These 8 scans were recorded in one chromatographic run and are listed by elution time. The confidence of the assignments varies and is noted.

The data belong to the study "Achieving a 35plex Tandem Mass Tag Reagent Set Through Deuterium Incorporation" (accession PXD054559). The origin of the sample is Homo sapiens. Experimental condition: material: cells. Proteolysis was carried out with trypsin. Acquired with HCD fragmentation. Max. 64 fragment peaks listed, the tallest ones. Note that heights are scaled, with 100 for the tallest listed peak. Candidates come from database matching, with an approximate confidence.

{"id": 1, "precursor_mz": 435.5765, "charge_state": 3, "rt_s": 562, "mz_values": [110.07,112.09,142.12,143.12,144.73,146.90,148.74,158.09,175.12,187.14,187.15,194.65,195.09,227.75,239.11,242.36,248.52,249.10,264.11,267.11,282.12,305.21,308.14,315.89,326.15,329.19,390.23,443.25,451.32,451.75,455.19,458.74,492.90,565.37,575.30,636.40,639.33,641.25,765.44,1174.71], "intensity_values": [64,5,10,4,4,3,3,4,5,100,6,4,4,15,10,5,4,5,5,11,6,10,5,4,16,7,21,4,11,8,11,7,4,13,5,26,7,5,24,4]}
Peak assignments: none made
First choice: not identified

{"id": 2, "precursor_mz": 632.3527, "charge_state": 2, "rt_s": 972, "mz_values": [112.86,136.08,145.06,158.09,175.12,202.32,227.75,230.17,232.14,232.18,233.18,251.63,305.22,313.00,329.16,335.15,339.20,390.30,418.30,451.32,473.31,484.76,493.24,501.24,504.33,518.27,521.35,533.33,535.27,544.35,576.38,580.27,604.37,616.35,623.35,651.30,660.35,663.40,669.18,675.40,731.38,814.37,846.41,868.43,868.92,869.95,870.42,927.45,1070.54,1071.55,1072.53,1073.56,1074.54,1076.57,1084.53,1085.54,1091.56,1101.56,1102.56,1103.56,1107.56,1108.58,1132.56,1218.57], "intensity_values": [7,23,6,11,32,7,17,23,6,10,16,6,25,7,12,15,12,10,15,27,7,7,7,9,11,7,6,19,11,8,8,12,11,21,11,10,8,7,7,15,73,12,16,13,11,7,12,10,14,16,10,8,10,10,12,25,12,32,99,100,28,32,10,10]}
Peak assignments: y1-NH3 158.09 | y1 175.12 | y2 232.14 | tag ion 305.22 | y3-NH3 329.16 | a1 390.30 | b1 418.30 | y5-NH3 501.24 | y5 518.27 | b2 533.33 | a3 576.38 | b3 604.37 | precursor-H2O++ 623.35 | y7 660.35 | b4 675.40 | y8 731.38 | y9 846.41
First choice: (+304.21)-LDAAATANGR, 95%
Matched intensity: 27%
Cleavages seen: 7 of 9

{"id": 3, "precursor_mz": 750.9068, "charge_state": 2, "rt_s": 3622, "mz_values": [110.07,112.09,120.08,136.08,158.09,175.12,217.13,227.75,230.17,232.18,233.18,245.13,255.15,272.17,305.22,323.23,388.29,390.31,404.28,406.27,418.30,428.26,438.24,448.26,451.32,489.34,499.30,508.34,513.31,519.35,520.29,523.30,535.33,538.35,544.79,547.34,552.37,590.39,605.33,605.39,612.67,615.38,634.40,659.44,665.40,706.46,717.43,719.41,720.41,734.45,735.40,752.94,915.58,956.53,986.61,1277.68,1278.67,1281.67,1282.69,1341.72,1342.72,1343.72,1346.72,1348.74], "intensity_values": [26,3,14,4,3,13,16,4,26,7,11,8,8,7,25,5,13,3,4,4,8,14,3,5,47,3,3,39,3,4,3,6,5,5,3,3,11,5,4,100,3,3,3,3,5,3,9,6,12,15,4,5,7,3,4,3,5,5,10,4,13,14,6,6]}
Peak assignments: none made
First choice: no peptide assigned

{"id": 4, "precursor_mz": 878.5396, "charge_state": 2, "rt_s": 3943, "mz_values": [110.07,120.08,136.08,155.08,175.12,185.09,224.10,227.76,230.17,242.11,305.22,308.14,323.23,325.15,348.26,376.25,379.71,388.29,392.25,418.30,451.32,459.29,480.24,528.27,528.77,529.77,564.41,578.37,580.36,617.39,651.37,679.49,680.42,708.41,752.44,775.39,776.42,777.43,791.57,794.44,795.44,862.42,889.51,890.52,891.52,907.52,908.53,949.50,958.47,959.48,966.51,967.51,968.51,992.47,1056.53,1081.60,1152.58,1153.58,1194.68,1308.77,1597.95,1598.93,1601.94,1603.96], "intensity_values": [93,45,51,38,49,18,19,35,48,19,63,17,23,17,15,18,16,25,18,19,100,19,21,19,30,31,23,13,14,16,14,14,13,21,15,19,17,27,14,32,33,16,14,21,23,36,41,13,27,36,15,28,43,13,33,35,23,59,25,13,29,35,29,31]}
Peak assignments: none made
First choice: unassigned

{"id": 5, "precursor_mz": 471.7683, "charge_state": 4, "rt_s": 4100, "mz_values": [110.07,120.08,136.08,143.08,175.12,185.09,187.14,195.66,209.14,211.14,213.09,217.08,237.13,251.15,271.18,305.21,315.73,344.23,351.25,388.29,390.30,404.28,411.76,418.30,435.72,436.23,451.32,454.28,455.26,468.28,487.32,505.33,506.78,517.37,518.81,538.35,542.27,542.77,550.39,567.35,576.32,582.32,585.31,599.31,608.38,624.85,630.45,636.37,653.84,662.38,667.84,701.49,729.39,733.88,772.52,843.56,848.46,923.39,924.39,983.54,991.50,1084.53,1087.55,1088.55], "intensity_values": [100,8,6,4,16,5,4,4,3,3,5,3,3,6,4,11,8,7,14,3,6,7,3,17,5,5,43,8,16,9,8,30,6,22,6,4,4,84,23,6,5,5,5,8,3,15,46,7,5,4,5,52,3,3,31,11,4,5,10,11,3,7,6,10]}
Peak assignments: none made
First choice: no reliable match

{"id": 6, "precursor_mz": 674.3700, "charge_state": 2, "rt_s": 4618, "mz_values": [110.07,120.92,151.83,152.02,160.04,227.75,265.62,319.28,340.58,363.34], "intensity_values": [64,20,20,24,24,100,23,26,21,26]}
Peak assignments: none made
First choice: unidentified

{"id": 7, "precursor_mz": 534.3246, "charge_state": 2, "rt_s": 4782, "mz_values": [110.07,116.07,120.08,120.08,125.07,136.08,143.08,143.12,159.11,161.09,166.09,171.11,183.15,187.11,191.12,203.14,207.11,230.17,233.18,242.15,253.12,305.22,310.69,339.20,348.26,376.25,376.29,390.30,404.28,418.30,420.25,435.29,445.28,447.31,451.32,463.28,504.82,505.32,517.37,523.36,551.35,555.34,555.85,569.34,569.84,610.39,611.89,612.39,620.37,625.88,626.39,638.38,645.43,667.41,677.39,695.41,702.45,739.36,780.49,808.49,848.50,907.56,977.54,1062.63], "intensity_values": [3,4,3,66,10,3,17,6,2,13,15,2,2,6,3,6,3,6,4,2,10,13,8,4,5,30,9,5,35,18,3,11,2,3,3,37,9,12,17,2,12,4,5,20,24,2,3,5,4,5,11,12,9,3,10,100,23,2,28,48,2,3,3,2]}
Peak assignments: none made
First choice: no reliable match

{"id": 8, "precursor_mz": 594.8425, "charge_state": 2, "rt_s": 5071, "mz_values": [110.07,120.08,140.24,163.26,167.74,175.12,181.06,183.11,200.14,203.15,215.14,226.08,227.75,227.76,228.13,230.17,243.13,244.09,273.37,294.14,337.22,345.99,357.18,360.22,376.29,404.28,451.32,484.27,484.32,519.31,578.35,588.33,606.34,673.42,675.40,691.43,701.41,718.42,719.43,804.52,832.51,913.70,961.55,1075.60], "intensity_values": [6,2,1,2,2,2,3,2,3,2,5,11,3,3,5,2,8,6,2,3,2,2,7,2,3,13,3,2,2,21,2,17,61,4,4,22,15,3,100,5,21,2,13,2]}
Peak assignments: none made
First choice: no peptide assigned